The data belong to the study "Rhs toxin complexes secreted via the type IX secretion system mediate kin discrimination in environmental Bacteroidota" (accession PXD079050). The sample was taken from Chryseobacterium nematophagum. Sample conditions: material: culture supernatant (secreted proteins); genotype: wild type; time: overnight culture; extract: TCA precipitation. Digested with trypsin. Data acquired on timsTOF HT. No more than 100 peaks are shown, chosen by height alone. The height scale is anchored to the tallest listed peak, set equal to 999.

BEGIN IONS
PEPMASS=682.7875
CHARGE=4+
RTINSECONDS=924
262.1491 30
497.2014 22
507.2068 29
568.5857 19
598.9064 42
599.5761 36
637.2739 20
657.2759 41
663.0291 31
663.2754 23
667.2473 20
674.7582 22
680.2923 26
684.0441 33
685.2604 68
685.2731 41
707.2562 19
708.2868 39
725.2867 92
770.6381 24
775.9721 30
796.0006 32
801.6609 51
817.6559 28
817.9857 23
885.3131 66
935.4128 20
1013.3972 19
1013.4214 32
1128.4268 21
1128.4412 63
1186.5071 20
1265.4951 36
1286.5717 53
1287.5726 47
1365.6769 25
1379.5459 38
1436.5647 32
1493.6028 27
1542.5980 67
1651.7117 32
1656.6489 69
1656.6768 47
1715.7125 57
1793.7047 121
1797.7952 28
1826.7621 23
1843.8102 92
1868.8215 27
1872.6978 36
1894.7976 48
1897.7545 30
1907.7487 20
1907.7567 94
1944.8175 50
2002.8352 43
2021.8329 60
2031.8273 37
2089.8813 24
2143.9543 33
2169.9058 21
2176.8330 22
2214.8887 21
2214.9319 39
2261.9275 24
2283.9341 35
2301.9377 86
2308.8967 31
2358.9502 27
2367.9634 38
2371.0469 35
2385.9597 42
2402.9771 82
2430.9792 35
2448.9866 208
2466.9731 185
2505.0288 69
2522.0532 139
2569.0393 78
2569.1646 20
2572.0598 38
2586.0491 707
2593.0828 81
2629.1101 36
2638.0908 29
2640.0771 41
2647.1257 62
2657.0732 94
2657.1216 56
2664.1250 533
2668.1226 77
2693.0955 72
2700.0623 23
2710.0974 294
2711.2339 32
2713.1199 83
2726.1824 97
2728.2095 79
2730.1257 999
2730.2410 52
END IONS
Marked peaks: 262.1491 y2 +SR, 725.2867 y6, 885.3131 y7 +C(+57.02), 1013.4214 y8 +K, 507.2068 y8++, 1128.4412 y9 +D, 1265.4951 y10 +H, 1379.5459 y11 +N, 1542.5980 y12 +Y, 1656.6489 y13 +N, 1793.7047 y14 +H, 1907.7487 y15 +N, 2214.9319 y18 +GHL, 2301.9377 y19 +S, 2448.9866 y20 +M(+15.99), 2586.0491 y21 +H, 2657.0732 y22 +A, 708.2868 b7, 935.4128 b9 +LN, 1186.5071 b11 +HN, 1715.7125 b15, 1843.8102 b16 +K, 2466.9731 b21, 2002.8352 y16-H2O, 2283.9341 y19-H2O, 2430.9792 y20-H2O, 2522.0532 y21-CH4SO, 2569.0393 y21-NH3, 2593.0828 y22-CH4SO, 2640.0771 y22-NH3, 1651.7117 b15-CH4SO, 1826.7621 b16-NH3, 2402.9771 b21-CH4SO, 680.2923 a7
Peptide candidates:
- AAHM(+15.99)SGHLNHNYNHDKC(+57.02)SC(+57.02)TDSR [very strong, 99%]
Mods: oxidation on M4, carbamidomethylation on C17 and carbamidomethylation on C19; Molecular formula: C107H162N40O39S3; Theoretical neutral mass: 2727.1085 Da; Intensity explained: 40%; Cleavages seen: 17 of 22; Precursor neutral mass: 2727.121 Da; Stretches of unproven order: G6-H7, S18-D21, S22-R23